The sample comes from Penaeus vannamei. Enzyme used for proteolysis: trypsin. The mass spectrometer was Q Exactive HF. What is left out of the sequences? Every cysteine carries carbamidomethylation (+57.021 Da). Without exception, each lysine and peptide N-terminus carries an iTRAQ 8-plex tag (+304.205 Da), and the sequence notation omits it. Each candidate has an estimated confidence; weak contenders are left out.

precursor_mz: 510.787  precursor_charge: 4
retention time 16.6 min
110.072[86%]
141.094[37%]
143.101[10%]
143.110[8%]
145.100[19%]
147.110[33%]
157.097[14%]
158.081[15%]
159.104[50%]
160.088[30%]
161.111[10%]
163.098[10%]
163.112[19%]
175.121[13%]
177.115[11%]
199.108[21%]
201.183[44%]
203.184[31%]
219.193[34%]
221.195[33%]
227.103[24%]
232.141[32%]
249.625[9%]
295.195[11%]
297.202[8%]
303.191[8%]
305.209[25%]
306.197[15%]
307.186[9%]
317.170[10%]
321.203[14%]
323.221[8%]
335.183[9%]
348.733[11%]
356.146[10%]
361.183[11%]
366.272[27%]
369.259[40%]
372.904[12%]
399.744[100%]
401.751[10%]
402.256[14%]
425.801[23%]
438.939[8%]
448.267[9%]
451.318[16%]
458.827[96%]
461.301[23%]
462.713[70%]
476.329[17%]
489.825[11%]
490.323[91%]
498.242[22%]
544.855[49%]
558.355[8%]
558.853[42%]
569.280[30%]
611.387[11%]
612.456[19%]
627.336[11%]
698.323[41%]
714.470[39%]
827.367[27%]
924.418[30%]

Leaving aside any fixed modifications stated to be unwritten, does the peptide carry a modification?
Negative.

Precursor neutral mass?
2039.119 Da, i.e. (m/z − 1.00728) × 4.

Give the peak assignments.
b3(2+) at 490.323, immonium H at 110.072, y8(2+) at 462.713, b4(2+) at 558.853, y6 at 698.323, b1(2+) at 369.259, y2 at 232.141, y5 at 569.280, y8 at 924.418, y7 at 827.367, b2(2+) at 425.801, y4 at 498.242, y1 at 175.121, b4(3+) at 372.904, y3 at 361.183, internal-PEE at 356.146, y4(2+) at 249.625, b6(3+) at 448.267

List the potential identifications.
1. KLEHPEEAHEGR - 0.90

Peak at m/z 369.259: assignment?
The peak at m/z 369.259 is assigned to b1(2+), which represents the first residue (K), charge 2+.